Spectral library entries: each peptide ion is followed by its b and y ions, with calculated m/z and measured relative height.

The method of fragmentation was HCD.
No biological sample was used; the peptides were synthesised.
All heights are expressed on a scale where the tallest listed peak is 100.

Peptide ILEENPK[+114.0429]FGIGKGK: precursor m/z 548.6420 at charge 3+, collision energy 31
147.113=3 "y1"
204.134=18 "y2"
227.175=32 "b2"
332.229=4 "y3"
353.716=2 "y7 2+"
356.218=5 "b3"
389.251=22 "y4"
474.785=3 "y8 2+"
485.261=2 "b4"
502.335=5 "y5"
523.311=72 "y9 2+"
559.356=30 "y6"
580.333=33 "y10 2+"
599.304=6 "b5"
628.338=1 "b10 2+"
644.854=22 "y11 2+"
696.356=2 "b6"
706.425=40 "y7"
709.375=100 "y12 2+"
765.917=85 "y13 2+"
948.562=5 "y8"
1045.615=33 "y9"
1159.658=5 "y10"
1288.701=2 "y11"

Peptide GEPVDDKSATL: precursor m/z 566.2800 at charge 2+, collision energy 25
132.102=1 "y1"
187.071=5 "b2"
233.150=2 "y2"
284.124=1 "b3"
473.248=100 "y9 2+"
749.368=8 "y7"
848.436=2 "y8"
899.411=1 "b9"
945.489=8 "y9"

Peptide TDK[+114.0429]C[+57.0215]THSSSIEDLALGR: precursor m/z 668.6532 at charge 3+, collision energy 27
175.119=11 "y1"
217.082=13 "b2"
232.140=9 "y2"
345.224=14 "y3"
387.211=2 "y7 2+"
416.262=34 "y4"
429.182=4 "b6 2+"
459.220=8 "b3"
472.698=4 "b7 2+"
516.214=6 "b8 2+"
529.346=28 "y5"
559.730=12 "b9 2+"
616.272=11 "b10 2+"
642.831=7 "y12 2+"
644.373=53 "y6"
680.794=7 "b11 2+"
693.355=9 "y13 2+"
738.307=24 "b12 2+"
773.415=100 "y7"
794.849=8 "b13 2+"
857.357=4 "b6"
886.499=16 "y8"
894.439=32 "y15 2+"
951.952=17 "y16 2+"
973.531=14 "y9"
1031.421=3 "b8"
1060.563=14 "y10"
1118.453=6 "b9"
1147.595=14 "y11"
1231.537=3 "b10"

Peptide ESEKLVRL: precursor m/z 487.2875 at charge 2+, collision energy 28
132.102=13 "y1"
217.082=9 "b2"
288.203=15 "y2"
314.729=16 "y5 2+"
346.124=4 "b3"
379.250=9 "y6 2+"
387.271=42 "y3"
421.740=100 "b7 2+"
422.766=44 "y7 2+"
500.355=70 "y4"
628.450=38 "y5"
757.493=17 "y6"
842.473=4 "b7"

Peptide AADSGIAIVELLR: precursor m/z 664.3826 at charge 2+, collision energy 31
143.081=19 "b2"
175.119=9 "y1"
258.108=21 "b3"
288.203=6 "y2"
345.140=8 "b4"
401.287=9 "y3"
402.162=27 "b5"
515.246=16 "b6"
530.330=16 "y4"
586.283=10 "b7"
629.398=39 "y5"
699.367=3 "b8"
742.482=39 "y6"
813.519=100 "y7"
926.603=15 "y8"
983.625=22 "y9"
1070.657=13 "y10"
1185.684=12 "y11"

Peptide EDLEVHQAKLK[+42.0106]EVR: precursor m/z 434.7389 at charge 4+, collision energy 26
175.119=5 "y1"
245.077=3 "b2"
274.187=17 "y2"
287.171=1 "y4 2+"
343.713=9 "y5 2+"
358.161=4 "b3"
384.228=92 "y9 3+"
403.230=8 "y3"
407.761=8 "y6 2+"
417.251=100 "y10 3+"
443.279=24 "y7 2+"
460.265=84 "y11 3+"
497.960=75 "y12 3+"
507.309=35 "y8 2+"
536.302=27 "y13 3+"
573.336=15 "y4"
575.838=54 "y9 2+"
625.372=28 "y10 2+"
686.420=13 "y5"
689.894=20 "y11 2+"
814.515=6 "y6"
885.552=5 "y7"
1013.610=5 "y8"

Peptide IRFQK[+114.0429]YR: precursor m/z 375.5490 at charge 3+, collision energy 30
175.119=44 "y1"
270.192=25 "b2"
338.182=100 "y2"
417.261=10 "b3"
545.319=28 "b4"
580.320=22 "y3"
708.379=7 "y4"
855.447=4 "y5"

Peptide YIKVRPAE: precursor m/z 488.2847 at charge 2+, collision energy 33
148.060=1 "y1"
277.155=5 "b2"
316.150=4 "y3"
350.211=18 "y6 2+"
406.753=7 "y7 2+"
472.251=9 "y4"
504.318=2 "b4"
571.320=38 "y5"
660.419=2 "b5"
699.415=100 "y6"
812.499=11 "y7"

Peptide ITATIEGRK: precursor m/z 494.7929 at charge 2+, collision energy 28
147.113=9 "y1"
215.139=33 "b2"
286.176=2 "b3"
301.685=3 "y5 2+"
352.208=10 "y6 2+"
360.235=13 "y3"
387.224=8 "b4"
387.727=42 "y7 2+"
421.740=1 "b8 2+"
438.251=61 "y8 2+"
489.278=32 "y4"
500.308=1 "b5"
602.362=32 "y5"
703.410=46 "y6"
774.447=100 "y7"
842.473=3 "b8"
875.495=38 "y8"

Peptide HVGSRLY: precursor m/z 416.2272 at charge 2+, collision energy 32
182.081=3 "y1"
237.135=25 "b2"
269.148=5 "b5 2+"
295.165=2 "y2"
538.298=2 "y4"
595.320=100 "y5"
694.388=70 "y6"